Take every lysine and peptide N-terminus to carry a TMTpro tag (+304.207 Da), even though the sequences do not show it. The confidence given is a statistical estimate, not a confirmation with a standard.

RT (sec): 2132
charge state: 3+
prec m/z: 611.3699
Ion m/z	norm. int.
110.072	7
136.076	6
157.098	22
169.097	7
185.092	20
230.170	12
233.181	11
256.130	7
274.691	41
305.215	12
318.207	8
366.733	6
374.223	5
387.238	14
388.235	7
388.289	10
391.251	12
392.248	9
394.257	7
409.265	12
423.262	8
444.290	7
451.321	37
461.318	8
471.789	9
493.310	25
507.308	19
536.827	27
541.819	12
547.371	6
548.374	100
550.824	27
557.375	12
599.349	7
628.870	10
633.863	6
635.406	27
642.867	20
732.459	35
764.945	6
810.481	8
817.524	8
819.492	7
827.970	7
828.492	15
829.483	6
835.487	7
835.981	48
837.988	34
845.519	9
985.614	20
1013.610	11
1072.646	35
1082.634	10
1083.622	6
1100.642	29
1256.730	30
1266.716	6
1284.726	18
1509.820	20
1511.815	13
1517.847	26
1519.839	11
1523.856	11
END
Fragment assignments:
157.098	int(PS-CO)
169.097	int(PA)
185.092	int(PS)
256.130	int(SPA)
274.691	y2++
305.215	cleaved tag
318.207	y3++
366.733	y4++
423.262	b5++
451.321	y1+
461.318	b1+
471.789	b6++
507.308	b7++
541.819	b8-H2O++
548.374	y2+
550.824	b8++
557.375	b2-NH3+
599.349	b9++
633.863	b10-H2O++
635.406	y3+
642.867	b10++
732.459	y4+
817.524	a5+
819.492	y5+
828.492	b5-NH3+
845.519	b5+
985.614	a7+
1013.610	b7+
1072.646	a8+
1082.634	b8-H2O+
1083.622	b8-NH3+
1100.642	b8+
1256.730	a10+
1266.716	b10-H2O+
1284.726	b10+
Sequence: RLPSSPASPSPK, probability 0.99
PTMs: only the fixed ones
Chemical formula: C69[13C]14H140N18[15N]4O23
Explained intensity: 63%
Taxon: Mus musculus
Neutral mass: 1831.088 Da
Stretches of unproven order: L2-S5

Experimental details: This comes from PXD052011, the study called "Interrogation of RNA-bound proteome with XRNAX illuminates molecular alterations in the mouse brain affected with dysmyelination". Sample origin: Mus musculus. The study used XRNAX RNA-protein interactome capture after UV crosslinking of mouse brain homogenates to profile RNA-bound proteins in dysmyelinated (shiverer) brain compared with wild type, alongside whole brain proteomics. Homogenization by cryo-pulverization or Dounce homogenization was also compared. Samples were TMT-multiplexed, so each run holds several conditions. Recorded for this sample: material: whole brain. Digestion protease: trypsin. Spectra were acquired by HCD fragmentation; the instrument was Q Exactive HF-X.